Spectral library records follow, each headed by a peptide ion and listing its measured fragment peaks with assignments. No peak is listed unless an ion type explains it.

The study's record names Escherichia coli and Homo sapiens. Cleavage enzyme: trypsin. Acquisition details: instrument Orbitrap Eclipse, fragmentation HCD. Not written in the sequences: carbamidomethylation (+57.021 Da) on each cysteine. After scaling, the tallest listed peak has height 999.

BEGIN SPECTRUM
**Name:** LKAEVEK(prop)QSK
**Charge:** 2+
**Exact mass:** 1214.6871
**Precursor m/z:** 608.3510
|Mass|norm. int.|annotation|
|---:|---:|---:|
|86.096|82|Imm-L/I|
|129.102|999|y(1)-H2O|
|147.112|113|y(1)|
|234.145|63|y(2)|
|242.186|183|b(2)|
|313.223|60|b(3)|
|362.203|70|y(3)|
|546.325|113|y(4)|
|551.809|263|y(9)++|
|675.367|123|y(5)|
|774.436|167|y(6)|
|903.478|202|y(7)|
|974.514|865|y(8)|
END SPECTRUM
Estimated probability: 0.90